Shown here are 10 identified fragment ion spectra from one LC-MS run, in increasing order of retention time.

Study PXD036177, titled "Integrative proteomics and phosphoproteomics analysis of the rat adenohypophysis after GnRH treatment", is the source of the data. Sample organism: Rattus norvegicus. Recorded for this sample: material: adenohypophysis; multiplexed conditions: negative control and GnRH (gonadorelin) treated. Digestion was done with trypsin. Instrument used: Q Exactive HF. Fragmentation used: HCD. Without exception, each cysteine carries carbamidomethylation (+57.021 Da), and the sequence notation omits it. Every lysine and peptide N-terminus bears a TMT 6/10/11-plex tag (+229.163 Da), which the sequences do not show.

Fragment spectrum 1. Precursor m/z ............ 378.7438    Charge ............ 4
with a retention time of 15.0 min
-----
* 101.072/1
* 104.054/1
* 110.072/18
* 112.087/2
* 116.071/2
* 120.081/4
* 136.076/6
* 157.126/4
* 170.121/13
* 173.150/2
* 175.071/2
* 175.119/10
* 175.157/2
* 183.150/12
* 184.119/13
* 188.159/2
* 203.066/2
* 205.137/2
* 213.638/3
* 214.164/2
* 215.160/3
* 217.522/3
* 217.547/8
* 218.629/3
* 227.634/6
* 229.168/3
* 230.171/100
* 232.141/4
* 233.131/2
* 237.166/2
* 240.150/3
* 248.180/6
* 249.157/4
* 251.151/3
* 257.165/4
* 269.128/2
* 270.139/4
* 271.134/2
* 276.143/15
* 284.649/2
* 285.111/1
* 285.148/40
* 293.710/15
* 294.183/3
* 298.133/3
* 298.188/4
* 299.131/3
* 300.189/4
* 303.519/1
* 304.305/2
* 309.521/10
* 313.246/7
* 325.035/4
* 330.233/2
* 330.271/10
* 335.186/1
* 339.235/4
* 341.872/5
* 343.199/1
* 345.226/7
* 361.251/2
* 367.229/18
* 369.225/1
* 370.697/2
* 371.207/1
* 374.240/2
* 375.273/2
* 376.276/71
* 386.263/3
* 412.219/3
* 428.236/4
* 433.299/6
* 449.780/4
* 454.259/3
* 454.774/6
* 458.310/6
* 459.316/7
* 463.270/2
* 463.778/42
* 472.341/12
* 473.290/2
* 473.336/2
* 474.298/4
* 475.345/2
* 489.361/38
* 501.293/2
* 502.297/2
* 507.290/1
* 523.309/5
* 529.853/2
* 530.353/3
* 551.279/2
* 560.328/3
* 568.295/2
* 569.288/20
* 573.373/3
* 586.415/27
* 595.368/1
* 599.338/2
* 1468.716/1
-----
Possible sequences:
1. HSDKPLK: 99%
PTMs: only the fixed ones | Formula: C60[13C]12H121N14[15N]3O17 | Explained intensity: 66%
Fragment annotation: whole tag at 230.17, y1 at 376.28, b4^2 at 463.78, b3^2 at 285.15, y2 at 489.36, y3 at 586.42, b3 at 569.29, b1 at 367.23, imm. H at 110.07, b3-18^2 at 276.14, y3^2 at 293.71, b1^2 at 184.12, y4^2 at 472.34, b4^3 at 309.52, b2^2 at 227.63, b4-18^2 at 454.77, b5^3 at 341.87, a1 at 339.24, y6^2 at 573.37, b6-17^2 at 560.33, b2-18^2 at 218.63, b2 at 454.26, internal SD at 203.07, p-18^4 at 374.24, internal DK at 473.29, y5^2 at 529.85, b3-18 at 551.28, internal SD-28 at 175.07

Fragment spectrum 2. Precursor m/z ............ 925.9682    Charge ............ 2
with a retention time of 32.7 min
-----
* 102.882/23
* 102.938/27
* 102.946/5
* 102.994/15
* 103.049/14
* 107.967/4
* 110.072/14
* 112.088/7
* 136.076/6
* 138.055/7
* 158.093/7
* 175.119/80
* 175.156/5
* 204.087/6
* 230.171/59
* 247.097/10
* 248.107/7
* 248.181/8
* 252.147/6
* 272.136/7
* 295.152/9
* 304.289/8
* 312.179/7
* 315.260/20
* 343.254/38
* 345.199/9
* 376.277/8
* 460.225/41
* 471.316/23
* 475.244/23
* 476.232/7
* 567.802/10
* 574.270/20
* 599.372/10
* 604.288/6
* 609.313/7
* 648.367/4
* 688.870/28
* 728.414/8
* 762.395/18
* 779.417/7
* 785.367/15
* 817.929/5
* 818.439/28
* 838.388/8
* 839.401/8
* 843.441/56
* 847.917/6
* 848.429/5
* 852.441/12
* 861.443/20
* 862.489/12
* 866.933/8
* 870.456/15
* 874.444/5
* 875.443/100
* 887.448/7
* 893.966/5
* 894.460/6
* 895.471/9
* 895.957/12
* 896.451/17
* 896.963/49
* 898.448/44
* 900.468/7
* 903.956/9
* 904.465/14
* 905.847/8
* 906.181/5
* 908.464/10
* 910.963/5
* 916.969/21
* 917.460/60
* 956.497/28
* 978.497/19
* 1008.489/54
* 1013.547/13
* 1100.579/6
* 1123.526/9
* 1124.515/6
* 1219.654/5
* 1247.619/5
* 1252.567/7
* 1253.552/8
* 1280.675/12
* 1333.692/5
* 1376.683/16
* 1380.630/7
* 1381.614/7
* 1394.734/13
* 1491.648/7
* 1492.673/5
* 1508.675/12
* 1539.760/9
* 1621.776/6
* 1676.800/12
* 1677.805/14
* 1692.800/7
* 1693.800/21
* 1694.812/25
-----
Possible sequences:
1. LQQEDGISFEYHR: 99%
PTMs: only the fixed ones | Formula: C79[13C]4H124N21[15N]O26 | Explained intensity: 41%
Fragment annotation: y1 at 175.12, p-17^2 at 917.46, whole tag at 230.17, b5 at 843.44, y8 at 1008.49, b1 at 343.25, y3 at 475.24, b2 at 471.32, p-18^2 at 916.97, a1 at 315.26, b10 at 1376.68, b12+i at 1677.81, imm. H at 110.07, b7 at 1013.55, b12 at 1676.80, y12 at 1508.68, b3 at 599.37, y9 at 1123.53, y2-17 at 295.15, b11 at 1539.76, b4 at 728.41, y6 at 838.39, y10 at 1252.57, y11 at 1380.63, y2 at 312.18, y12-17 at 1491.65, b6 at 900.47, y7^2 at 476.23, y1-17 at 158.09, imm. R-17 at 112.09, imm. Y at 136.08, y4 at 604.29, b8 at 1100.58

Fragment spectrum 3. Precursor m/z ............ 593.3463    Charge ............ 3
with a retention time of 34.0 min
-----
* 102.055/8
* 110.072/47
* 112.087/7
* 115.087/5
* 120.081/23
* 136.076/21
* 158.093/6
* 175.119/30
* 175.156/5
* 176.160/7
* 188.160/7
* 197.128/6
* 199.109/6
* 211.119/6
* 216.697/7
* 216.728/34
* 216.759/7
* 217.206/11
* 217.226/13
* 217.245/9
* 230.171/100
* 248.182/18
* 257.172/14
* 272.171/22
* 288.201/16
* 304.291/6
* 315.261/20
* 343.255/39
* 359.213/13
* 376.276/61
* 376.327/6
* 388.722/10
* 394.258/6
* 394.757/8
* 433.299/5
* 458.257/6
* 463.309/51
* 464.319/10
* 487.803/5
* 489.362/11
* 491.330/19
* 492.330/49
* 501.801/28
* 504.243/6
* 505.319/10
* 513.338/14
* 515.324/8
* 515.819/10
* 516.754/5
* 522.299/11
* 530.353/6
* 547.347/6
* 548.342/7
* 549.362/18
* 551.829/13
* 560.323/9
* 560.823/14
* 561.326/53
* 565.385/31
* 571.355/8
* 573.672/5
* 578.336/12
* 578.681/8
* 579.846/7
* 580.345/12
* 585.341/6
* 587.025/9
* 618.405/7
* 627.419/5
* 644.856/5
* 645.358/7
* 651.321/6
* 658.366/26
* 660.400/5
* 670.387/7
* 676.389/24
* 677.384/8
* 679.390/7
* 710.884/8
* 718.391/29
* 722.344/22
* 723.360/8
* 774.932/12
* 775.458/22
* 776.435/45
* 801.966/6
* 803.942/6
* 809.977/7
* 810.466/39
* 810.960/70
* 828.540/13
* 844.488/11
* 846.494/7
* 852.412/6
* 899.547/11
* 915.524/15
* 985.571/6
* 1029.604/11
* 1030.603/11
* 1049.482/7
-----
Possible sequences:
1. IFGEVARPTDSK: 99%
PTMs: only the fixed ones | Formula: C74[13C]8H134N18[15N]2O23 | Explained intensity: 37%
Fragment annotation: whole tag at 230.17, y1 at 376.28, y2 at 463.31, y5 at 776.44, b1 at 343.26, y11^2 at 718.39, b7^2 at 501.80, b10^2 at 658.37, b4 at 676.39, imm. F at 120.08, b5 at 775.46, a1 at 315.26, y8^2 at 551.83, y3 at 578.34, y5^2 at 388.72, y3-18 at 560.32, imm. E at 102.06, imm. R-17 at 112.09, y4 at 679.39, b6 at 846.49, y10^2+i at 645.36, b3 at 547.35, y6-17^2 at 458.26, b7-17 at 985.57, y10^2 at 644.86

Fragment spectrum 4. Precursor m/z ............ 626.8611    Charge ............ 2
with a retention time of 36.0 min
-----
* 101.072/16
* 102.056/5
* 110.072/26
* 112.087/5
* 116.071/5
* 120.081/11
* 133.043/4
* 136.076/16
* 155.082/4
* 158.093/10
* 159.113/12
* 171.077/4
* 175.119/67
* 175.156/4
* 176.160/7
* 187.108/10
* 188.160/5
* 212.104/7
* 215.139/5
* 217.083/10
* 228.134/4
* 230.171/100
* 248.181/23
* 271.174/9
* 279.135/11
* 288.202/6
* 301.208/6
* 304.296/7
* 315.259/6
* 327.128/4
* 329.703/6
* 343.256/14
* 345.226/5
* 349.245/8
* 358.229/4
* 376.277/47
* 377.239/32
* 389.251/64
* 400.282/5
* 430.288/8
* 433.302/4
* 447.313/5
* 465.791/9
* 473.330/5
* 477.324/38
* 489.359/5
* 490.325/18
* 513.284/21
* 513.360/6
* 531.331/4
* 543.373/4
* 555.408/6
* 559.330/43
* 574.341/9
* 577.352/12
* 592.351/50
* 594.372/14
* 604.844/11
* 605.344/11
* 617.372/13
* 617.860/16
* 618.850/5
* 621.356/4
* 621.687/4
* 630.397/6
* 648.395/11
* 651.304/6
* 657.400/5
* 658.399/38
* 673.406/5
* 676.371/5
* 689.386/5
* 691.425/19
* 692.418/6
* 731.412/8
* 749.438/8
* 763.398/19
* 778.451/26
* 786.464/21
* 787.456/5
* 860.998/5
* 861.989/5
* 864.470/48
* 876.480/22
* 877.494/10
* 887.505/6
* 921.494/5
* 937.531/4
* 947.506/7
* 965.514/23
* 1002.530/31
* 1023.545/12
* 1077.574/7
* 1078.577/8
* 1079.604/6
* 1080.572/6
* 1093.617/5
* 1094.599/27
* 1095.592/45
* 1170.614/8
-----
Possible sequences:
1. FISATDTIR: 99%
PTMs: only the fixed ones | Formula: C53[13C]4H94N13[15N]O17 | Explained intensity: 36%
Fragment annotation: whole tag at 230.17, y1 at 175.12, y3 at 389.25, b6 at 864.47, b1 at 377.24, b7 at 965.51, y8 at 876.48, y7 at 763.40, b2 at 490.33, p-18^2 at 617.86, b3 at 577.35, imm. F at 120.08, b4 at 648.40, y1-17 at 158.09, y2-17 at 271.17, b5 at 749.44, a1 at 349.25, b7-18 at 947.51, y2 at 288.20, y6 at 676.37, imm. R-17 at 112.09

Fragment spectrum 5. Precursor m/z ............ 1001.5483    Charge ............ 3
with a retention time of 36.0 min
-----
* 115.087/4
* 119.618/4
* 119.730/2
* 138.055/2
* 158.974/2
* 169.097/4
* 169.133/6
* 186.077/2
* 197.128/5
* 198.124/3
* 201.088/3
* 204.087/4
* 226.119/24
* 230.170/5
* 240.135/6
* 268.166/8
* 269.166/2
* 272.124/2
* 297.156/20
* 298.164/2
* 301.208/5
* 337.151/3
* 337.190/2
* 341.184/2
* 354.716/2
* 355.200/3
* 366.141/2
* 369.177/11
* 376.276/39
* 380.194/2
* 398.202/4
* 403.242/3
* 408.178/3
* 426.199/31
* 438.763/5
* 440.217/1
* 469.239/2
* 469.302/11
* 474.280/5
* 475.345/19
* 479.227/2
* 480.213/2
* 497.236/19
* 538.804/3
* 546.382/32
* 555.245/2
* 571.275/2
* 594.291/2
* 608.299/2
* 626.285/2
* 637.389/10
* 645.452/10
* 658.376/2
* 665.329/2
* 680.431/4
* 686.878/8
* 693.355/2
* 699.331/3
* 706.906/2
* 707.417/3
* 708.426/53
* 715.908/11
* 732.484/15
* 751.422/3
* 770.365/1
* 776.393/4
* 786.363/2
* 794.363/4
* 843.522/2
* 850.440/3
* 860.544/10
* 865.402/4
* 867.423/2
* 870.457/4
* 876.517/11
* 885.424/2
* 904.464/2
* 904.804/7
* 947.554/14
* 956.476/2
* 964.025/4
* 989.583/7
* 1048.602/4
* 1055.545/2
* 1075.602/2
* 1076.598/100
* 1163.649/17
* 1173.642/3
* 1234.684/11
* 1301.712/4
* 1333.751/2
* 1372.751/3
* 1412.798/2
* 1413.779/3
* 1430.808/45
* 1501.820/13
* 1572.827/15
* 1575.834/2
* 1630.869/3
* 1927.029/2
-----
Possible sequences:
1. APAPAAPAAEPQAEAPVASSEQSVAVK: 99%
PTMs: only the fixed ones | Formula: C126[13C]8H218N32[15N]2O43 | Explained intensity: 83%
Fragment annotation: b10 at 1076.60, b6 at 708.43, y12 at 1430.81, y1 at 376.28, y3 at 546.38, internal AEPQ at 426.20, internal PQ at 226.12, internal PQA at 297.16, internal PQAEA at 497.24, y2 at 475.35, y9 at 1163.65, b15 at 1572.83, y5 at 732.48, b9 at 947.55, p^2 at 1501.82, internal PAAE at 369.18, b8 at 876.52, b3 at 469.30, y12^2 at 715.91, y10 at 1234.68, b5 at 637.39, y4 at 645.45, y6 at 860.54, internal APV at 268.17, y7 at 989.58, internal APA at 240.14, internal PV-28 at 169.13, internal PV at 197.13, b1 at 301.21, whole tag at 230.17, y17^2 at 964.03, a10 at 1048.60, a6 at 680.43, internal PA at 169.10, b12 at 1301.71, y14 at 1630.87, b13 at 1372.75, internal PVAS at 355.20, y13^2 at 751.42, y12-17 at 1413.78, b11 at 1173.64, internal AE at 201.09, internal PQ-28 at 198.12, y11 at 1333.75, internal PAAEPQ at 594.29, internal AAE at 272.12, internal PVASSE at 571.28, y19-17^2 at 1055.55, y12-18 at 1412.80, y12-18^2 at 706.91, b19 at 1927.03, internal PAPA at 337.19, y6-17 at 843.52, y11-18^2 at 658.38

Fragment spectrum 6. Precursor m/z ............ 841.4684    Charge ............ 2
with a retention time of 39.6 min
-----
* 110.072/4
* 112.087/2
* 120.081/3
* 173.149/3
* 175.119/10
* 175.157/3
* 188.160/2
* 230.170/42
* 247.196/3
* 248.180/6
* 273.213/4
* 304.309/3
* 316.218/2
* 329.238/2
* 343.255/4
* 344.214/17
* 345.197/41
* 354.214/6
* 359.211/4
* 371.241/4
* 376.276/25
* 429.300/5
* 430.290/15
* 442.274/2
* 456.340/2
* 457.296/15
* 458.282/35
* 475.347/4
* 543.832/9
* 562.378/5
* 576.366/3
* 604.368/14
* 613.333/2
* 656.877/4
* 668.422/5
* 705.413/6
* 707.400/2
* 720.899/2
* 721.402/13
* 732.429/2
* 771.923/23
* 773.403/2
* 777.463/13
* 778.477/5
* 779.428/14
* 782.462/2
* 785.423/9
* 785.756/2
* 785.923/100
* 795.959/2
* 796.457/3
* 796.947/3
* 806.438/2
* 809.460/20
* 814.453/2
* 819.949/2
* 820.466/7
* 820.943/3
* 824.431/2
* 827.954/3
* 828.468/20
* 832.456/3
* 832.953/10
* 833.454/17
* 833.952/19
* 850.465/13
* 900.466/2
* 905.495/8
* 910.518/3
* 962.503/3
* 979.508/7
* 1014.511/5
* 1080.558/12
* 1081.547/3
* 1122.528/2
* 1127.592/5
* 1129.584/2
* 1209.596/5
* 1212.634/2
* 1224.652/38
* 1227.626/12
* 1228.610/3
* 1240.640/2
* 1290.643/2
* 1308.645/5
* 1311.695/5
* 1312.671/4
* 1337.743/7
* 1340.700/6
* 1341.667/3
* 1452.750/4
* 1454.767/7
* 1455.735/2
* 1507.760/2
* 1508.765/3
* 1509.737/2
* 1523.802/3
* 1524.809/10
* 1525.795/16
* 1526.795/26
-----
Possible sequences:
1. DIPLNQGCLAPVR: 99%
PTMs: only the fixed ones | Formula: C70[13C]4H125N20[15N]O21S | Explained intensity: 32%
Fragment annotation: whole tag at 230.17, b1 at 345.20, y11 at 1224.65, b2 at 458.28, p-17^2+2i at 833.95, p-17^2+i at 833.45, a2 at 430.29, p-17^2 at 832.95, y1 at 175.12, y12 at 1337.74, y3-17 at 354.21, y9 at 1014.51, b10 at 1311.70, b4 at 668.42, y3 at 371.24, p-18^2 at 832.46, b6 at 910.52, y4 at 442.27, y8 at 900.47, b9 at 1240.64, b5 at 782.46, imm. R-17 at 112.09
Further peaks fit a co-eluting peptide: NLFTEAGCSVK (2+, m/z 842.46): y1 at 376.28, b2 at 457.30, y2 at 475.35, y3 at 562.38, b3 at 604.37, b4 at 705.41, y5 at 779.43, y6 at 850.47, b6 at 905.50, y7 at 979.51, y8 at 1080.56, y9 at 1227.63, b10 at 1308.65

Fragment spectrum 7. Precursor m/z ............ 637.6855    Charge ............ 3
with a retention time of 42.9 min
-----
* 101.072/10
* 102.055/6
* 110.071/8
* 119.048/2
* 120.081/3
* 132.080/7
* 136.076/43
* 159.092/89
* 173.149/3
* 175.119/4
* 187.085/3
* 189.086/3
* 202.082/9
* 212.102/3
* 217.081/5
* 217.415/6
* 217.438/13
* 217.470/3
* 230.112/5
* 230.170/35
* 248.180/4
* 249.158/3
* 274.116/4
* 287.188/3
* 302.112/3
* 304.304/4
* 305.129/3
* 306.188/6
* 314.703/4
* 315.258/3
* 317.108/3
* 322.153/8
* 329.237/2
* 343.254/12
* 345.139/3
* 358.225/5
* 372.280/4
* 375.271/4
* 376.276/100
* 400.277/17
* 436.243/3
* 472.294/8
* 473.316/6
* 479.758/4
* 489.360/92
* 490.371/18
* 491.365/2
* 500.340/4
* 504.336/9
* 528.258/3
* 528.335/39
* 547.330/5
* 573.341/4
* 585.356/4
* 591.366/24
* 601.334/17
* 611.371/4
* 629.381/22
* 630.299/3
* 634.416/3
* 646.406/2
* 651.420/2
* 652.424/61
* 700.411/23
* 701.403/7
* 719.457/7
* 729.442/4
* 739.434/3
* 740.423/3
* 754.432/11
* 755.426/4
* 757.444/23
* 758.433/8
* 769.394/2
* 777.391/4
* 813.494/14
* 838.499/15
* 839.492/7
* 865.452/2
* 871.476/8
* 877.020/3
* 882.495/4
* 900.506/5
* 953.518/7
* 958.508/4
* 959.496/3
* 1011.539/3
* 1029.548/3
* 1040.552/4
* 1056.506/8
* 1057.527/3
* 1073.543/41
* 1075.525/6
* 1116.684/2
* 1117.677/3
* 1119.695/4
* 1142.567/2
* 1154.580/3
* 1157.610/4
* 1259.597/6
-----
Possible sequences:
1. GLQTQNSDWYLK: 99%
PTMs: only the fixed ones | Formula: C81[13C]8H137N19[15N]2O25 | Explained intensity: 64%
Fragment annotation: y1 at 376.28, y2 at 489.36, imm. W at 159.09, y3 at 652.42, imm. Y at 136.08, b8 at 1073.54, b3 at 528.34, whole tag at 230.17, b5 at 757.44, b4 at 629.38, b2 at 400.28, y4 at 838.50, imm. Q at 101.07, internal NS at 202.08, b6 at 871.48, b8-17 at 1056.51, y5 at 953.52, b9 at 1259.60, internal QT at 230.11, b4-18 at 611.37, b7 at 958.51, y6 at 1040.55, a3 at 500.34, a5 at 729.44, a2 at 372.28, internal DW-28 at 274.12, internal DW at 302.11, b1 at 287.19, internal NSD at 317.11, b5-17 at 740.42, internal QT-18 at 212.10, b5-18 at 739.43

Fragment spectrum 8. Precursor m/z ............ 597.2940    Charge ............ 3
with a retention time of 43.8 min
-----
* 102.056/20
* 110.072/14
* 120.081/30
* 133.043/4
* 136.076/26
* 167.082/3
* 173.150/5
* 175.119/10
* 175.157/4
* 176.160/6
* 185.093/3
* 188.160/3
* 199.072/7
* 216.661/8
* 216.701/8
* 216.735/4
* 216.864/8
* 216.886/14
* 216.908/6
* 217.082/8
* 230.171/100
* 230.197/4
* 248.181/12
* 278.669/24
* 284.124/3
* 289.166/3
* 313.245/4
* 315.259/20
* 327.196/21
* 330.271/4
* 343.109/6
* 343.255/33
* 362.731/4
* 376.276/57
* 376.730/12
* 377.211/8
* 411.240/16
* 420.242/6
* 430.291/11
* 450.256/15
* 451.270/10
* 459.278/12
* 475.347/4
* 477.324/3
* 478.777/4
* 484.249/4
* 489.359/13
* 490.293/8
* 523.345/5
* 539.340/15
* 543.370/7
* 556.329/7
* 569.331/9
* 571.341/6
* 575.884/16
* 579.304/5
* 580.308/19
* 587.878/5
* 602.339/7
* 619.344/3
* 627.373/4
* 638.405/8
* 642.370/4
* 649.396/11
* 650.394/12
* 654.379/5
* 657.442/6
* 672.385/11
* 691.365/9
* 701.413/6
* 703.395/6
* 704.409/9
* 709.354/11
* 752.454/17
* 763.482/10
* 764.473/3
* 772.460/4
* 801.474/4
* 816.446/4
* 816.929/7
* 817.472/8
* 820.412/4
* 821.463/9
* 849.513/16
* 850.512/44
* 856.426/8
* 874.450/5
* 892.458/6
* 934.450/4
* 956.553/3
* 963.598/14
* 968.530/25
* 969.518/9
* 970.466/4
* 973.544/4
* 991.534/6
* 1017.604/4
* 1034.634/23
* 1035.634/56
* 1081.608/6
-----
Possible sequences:
1. M(ox)LSNENFEEYLR: 90%
PTMs: oxidation on M1 | Formula: C75[13C]4H121N18[15N]O26S | Explained intensity: 24%
Fragment annotation: whole tag at 230.17, imm. F at 120.08, imm. Y at 136.08, imm. E at 102.06, y4 at 580.31, y5 at 709.35, y3 at 451.27, y1 at 175.12, b4 at 691.37, b1 at 377.21, b2 at 490.29, y6 at 856.43, b6 at 934.45, b4-64 at 627.37, y7 at 970.47, b5 at 820.41

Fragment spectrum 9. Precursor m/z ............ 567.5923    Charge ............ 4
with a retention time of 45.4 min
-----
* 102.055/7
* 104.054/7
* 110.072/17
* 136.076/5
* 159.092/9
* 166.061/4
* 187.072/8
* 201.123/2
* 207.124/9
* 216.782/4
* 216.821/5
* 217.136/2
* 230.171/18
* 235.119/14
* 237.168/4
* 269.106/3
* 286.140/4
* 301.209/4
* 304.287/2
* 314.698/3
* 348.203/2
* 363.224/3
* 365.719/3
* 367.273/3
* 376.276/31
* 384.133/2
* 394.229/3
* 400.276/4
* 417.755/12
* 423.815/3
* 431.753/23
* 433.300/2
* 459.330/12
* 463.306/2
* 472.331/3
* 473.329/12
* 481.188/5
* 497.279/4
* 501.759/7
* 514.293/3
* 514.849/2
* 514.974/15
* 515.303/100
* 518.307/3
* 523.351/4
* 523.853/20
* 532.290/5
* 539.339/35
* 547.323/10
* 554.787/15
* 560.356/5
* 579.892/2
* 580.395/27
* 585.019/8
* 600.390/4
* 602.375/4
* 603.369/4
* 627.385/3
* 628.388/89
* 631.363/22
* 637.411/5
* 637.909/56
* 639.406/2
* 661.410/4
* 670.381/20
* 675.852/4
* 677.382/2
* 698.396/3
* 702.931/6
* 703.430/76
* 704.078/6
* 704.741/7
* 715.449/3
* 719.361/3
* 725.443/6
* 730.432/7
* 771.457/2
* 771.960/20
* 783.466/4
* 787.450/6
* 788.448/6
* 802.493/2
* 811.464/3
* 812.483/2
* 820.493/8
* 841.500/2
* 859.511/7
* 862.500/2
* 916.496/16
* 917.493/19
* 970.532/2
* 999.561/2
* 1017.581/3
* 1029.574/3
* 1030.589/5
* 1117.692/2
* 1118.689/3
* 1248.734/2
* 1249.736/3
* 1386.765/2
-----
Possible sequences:
1. AVDIPHMDIEALKK: 99%
PTMs: only the fixed ones | Formula: C94[13C]12H178N21[15N]3O27S | Explained intensity: 66%
Fragment annotation: b3 at 515.30, b4 at 628.39, y8^2 at 703.43, y7^2 at 637.91, y1 at 376.28, y6^2 at 580.40, b6^2 at 431.75, b13^3 at 631.36, y5^2 at 523.85, y9^2 at 771.96, whole tag at 230.17, imm. H at 110.07, b8^2 at 554.79, y9^3 at 514.97, internal PH at 235.12, y4^2 at 459.33, y10^3 at 547.32, internal PH-28 at 207.12, y11^3 at 585.02, y10^2 at 820.49, imm. E at 102.06, imm. M at 104.05, b5 at 725.44, internal PHMD at 481.19, a4 at 600.39, b2 at 400.28, b7^2 at 497.28, b10^2 at 675.85, b1 at 301.21, internal HM at 269.11, y3^2 at 423.82, y2^2 at 367.27, internal HMD at 384.13, y5-18^2 at 514.85, internal IPH at 348.20, b6 at 862.50
Further peaks fit a co-eluting peptide: GTGSVVGELMYK (3+, m/z 566.99): b4 at 532.29, y2 at 539.34, y3 at 670.38, b6 at 730.43, y4 at 783.47, b7 at 787.45, b8 at 916.50, b9 at 1029.57

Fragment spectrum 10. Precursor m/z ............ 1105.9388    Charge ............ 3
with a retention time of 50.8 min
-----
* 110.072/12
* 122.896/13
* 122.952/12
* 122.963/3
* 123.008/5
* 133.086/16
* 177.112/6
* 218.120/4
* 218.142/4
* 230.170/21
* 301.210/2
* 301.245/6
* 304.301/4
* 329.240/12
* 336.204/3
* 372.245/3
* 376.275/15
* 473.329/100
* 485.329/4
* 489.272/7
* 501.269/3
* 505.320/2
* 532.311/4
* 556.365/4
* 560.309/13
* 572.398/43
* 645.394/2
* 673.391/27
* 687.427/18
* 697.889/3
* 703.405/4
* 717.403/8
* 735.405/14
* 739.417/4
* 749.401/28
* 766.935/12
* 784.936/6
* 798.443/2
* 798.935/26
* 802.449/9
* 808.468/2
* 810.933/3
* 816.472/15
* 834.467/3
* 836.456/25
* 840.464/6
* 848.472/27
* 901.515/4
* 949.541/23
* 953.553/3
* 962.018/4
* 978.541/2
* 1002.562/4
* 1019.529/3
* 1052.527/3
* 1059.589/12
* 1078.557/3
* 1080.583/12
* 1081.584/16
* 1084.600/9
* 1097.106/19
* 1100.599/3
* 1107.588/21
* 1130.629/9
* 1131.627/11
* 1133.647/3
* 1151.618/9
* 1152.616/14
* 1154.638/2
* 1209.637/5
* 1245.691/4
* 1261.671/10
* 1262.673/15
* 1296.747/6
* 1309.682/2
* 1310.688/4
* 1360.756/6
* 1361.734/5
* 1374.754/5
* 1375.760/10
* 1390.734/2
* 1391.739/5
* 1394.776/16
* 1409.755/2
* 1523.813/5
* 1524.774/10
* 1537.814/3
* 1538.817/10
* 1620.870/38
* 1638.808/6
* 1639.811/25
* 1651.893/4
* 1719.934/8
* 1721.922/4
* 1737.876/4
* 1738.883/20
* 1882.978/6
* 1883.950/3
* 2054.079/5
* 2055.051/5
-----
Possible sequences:
1. AALAGGTTM(ox)IIDHVVPEPGSSLLTSFEK: 99%
PTMs: oxidation on M9 | Formula: C142[13C]8H245N33[15N]2O46S | Explained intensity: 26%
Fragment annotation: y13 at 1620.87, b13^2 at 749.40, b15^2 at 848.47, b14^2 at 798.94, whole tag at 230.17, y11 at 1394.78, y1 at 376.28, imm. H at 110.07, p-64^3 at 1084.60, y14 at 1719.93, y5 at 840.46, y12 at 1523.81, y17-17 at 2054.08, b11 at 1245.69, b3 at 485.33, b4 at 556.37, y4 at 739.42, y13^2 at 810.93, y11^2 at 697.89, b2 at 372.25, internal HVV at 336.20, b9 at 1019.53, y6 at 953.55, y16^2 at 978.54, y2 at 505.32, b1 at 301.21
Further peaks fit a co-eluting peptide: VCALYIMAGTVDDVPK (2+, m/z 1105.61): y2 at 473.33, b2 at 489.27, b3 at 560.31, y3 at 572.40, b4 at 673.39, y4 at 687.43, y5 at 802.45, b5 at 836.46, y6 at 901.52, b6 at 949.54, y7 at 1002.56, y8 at 1059.59, b7 at 1080.58, y9 at 1130.63, b8 at 1151.62, y10 at 1261.67, b10 at 1309.68, y11 at 1374.75, y12 at 1537.81, b13 at 1638.81, b14 at 1737.88